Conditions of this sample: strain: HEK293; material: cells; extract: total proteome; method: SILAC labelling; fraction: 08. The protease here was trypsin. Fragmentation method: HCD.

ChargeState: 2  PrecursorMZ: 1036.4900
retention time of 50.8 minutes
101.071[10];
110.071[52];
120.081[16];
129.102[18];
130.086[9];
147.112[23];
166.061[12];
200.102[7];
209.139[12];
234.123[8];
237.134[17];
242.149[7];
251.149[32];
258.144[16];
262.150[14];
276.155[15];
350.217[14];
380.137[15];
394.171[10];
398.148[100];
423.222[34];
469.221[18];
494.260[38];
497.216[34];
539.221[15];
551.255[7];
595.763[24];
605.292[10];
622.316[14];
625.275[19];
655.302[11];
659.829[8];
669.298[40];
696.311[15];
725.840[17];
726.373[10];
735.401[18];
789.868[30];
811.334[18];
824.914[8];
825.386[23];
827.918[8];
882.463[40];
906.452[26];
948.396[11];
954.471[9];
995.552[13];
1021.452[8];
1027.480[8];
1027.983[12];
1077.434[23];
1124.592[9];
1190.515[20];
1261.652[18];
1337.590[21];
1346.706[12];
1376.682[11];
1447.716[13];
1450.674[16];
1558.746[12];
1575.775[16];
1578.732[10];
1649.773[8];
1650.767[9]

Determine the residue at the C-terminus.
Lysine, K.

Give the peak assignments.
147.11: y1 +K
276.16: y2 +E
423.22: y3 +F
494.26: y4 +A
622.32: y5 +Q
735.40: y6 +L
882.46: y7 +F
995.55: y8 +L
1124.59: y9 +E
1261.65: y10 +H
1376.68: y11 +D
1447.72: y12 +A
1575.78: y13 +Q
906.45: y15++ +HV
398.15: b3 +MEH
497.22: b4 +V
625.28: b5 +Q
696.31: b6 +A
811.33: b7 +D
948.40: b8 +H
1077.43: b9 +E
539.22: b9++
1190.52: b10 +L
595.76: b10++
1337.59: b11 +F
669.30: b11++
1450.67: b12 +L
725.84: b12++
1578.73: b13 +Q
789.87: b13++
1649.77: b14 +A
825.39: b14++
129.10: y1-H2O
130.09: y1-NH3
258.14: y2-H2O
605.29: y5-NH3
1558.75: y13-NH3
380.14: b3-H2O
469.22: a4
1027.48: precursor-H2O++
1027.98: precursor-NH3++
200.10: int. QA
209.14: int. HV-CO
237.13: int. HV
242.15: int. LQ
101.07: immonium Q
110.07: immonium H
120.08: immonium F
1650.77: b14 13C

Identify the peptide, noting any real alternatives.
MEHVQADHELFLQAFEK (fairly high)

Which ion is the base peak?
The peak at m/z 398.148 is b3: the first 3 residues (MEH), charge 1+.

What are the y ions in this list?
y1, y2, y3, y4, y5, y6, y7, y8, y9, y10, y11, y12, y13 and y15.

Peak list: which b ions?
b3, b4, b5, b6, b7, b8, b9, b10, b11, b12, b13 and b14.